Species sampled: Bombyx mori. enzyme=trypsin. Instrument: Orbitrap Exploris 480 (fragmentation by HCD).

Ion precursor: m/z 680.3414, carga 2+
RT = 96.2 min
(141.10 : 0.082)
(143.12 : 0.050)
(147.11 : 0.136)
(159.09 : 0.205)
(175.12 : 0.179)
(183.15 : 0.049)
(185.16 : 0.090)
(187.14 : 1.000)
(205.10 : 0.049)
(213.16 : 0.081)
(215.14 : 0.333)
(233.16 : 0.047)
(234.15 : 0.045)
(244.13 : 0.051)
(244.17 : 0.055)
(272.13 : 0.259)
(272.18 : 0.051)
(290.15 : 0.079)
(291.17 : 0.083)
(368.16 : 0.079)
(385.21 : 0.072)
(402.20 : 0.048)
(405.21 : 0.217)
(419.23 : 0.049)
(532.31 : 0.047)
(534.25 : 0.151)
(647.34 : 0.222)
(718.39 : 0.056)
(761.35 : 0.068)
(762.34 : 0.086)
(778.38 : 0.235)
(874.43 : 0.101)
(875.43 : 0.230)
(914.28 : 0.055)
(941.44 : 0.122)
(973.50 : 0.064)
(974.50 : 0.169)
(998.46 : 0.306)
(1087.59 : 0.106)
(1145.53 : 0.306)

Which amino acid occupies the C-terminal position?
Lysine (K).

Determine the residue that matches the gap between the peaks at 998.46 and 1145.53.
The interval measures 147.07 and matches phenylalanine (F), residue mass 147.07.

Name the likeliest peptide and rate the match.
TLFGYMLEGGGSK
P(correct): 0.90
Not ruled out: none in contention

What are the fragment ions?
[(147.11, "y1"), (187.14, "a2"), (205.10, "int(FG)"), (215.14, "b2"), (234.15, "y2"), (291.17, "y3"), (368.16, "int(FGY)"), (405.21, "y5"), (419.23, "b4"), (534.25, "y6"), (647.34, "y7"), (761.35, "y8-NH3"), (778.38, "y8"), (941.44, "y9"), (998.46, "y10"), (1145.53, "y11")]

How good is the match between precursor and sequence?
That is an error of +10.4 ppm, since the calculated m/z is 680.3343.